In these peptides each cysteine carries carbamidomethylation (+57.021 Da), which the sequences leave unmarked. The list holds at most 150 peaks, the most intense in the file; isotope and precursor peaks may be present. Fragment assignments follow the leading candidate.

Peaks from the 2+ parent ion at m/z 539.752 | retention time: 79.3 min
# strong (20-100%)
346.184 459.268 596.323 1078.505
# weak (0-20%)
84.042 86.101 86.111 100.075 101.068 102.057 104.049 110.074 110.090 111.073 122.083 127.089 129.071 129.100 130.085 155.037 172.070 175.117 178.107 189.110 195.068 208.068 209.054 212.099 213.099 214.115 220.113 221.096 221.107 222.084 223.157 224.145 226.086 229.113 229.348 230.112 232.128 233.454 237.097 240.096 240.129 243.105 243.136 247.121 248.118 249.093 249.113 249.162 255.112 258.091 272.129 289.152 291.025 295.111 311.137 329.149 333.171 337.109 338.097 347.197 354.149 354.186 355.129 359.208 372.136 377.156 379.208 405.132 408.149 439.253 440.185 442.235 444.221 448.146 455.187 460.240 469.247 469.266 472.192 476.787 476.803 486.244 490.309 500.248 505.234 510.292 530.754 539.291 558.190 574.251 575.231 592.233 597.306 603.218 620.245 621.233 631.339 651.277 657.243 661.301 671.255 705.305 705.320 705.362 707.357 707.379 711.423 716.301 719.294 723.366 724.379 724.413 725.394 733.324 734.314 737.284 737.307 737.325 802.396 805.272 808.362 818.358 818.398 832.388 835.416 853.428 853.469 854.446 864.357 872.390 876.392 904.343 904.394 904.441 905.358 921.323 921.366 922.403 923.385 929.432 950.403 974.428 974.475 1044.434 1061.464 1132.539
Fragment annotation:
175.117 → y1
289.152 → y2
346.184 → y3
459.268 → y4
596.323 → y5
724.379 → y6
853.428 → y7
226.086 → b2
355.129 → b3
620.245 → b5
733.324 → b6
904.394 → b8
272.129 → y2-NH3
329.149 → y3-NH3
442.235 → y4-NH3
707.357 → y6-NH3
354.186 → y6-NH3²⁺
835.416 → y7-H2O
208.068 → b2-H2O
209.054 → b2-NH3
337.109 → b3-H2O
338.097 → b3-NH3
603.218 → b5-NH3
716.301 → b6-NH3
84.042 → a1
876.392 → a8
530.754 → prec-H2O²⁺
1078.505 → prec
379.208 → int. QHI
101.068 → Q immonium
102.057 → E immonium
110.074 → H immonium
Peptide: [Gln->pyro-Glu]-QNEQHIGNR, probability 0.99
Molecular formula: C43H67N17O16 | Theoretical neutral mass: 1077.4952 Da | Share of listed intensity explained: 51% | Bonds covered: 7 of 8 | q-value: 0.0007 | Species: Helicobacter pylori | Measured neutral mass: 1077.489 Da

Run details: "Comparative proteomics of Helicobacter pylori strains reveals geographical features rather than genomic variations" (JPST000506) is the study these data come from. Experimental condition: organism: Helicobacter pylori. enzyme=trypsin.